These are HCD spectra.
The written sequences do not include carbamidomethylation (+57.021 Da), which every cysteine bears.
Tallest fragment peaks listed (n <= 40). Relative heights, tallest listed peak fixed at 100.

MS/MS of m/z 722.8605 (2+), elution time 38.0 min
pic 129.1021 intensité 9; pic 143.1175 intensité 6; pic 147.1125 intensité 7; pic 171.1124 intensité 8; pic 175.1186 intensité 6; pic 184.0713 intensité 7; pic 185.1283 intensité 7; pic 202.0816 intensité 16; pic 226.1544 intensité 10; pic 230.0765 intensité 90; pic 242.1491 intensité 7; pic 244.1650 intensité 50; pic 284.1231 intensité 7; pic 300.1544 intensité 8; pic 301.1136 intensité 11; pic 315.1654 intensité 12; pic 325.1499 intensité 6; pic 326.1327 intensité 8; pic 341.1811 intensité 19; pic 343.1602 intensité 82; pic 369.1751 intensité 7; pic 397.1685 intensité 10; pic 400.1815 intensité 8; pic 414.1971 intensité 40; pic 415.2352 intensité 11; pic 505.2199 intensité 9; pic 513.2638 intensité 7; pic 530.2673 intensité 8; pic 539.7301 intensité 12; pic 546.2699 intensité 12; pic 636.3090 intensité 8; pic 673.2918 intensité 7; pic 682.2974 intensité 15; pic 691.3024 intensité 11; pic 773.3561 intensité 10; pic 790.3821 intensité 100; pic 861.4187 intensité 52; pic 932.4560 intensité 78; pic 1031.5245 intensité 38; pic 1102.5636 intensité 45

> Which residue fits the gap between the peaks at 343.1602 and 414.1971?
The interval measures 71.0369 and matches alanine (A), residue mass 71.0371.

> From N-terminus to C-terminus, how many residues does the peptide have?
The peptide has 15 residues.

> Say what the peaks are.
ion	m/z
y1	175.1186
y6	530.2673
y8	790.3821
y9	861.4187
y10	932.4560
y11	1031.5245
y12	1102.5636
b2	230.0765
b3	343.1602
b4	414.1971
b5	513.2638
y8-17	773.3561
b3-18	325.1499
b3-17	326.1327
b4-17	397.1685
a2	202.0816
a3	315.1654
internal AV-28	143.1175
internal AV	171.1124
internal IA	185.1283
internal AVA	242.1491
internal DIA	300.1544

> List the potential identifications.
NDIAVAAPYGGPSGR [0.99]